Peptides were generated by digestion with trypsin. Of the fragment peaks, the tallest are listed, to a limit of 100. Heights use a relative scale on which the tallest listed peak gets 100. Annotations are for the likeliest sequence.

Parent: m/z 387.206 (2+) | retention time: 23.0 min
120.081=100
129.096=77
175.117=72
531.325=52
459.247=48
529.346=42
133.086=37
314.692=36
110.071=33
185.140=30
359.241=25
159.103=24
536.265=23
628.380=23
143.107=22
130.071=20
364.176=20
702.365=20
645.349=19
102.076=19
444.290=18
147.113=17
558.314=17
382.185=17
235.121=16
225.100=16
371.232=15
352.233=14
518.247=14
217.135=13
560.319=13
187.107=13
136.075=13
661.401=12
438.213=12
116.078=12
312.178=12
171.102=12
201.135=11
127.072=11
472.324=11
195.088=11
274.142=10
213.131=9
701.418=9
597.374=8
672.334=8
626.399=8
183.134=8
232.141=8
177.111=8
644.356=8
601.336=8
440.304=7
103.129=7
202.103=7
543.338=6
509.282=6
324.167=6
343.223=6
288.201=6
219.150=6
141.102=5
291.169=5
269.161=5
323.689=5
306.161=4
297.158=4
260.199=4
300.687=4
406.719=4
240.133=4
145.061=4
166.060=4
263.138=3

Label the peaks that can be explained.
110.07,Imm-H
120.08,Imm-F
175.12,y_1
297.16,b_4-H2O
312.18,y_2
459.25,y_3
558.31,y_4
645.35,y_5
702.37,y_6

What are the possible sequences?
AGSVFHR
Match probability: 0.99

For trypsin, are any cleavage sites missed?
There are none.

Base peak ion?
The m/z 120.081 peak is Imm-F, meaning the immonium ion of phenylalanine.

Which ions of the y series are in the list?
y1, y2, y3, y4, y5 and y6.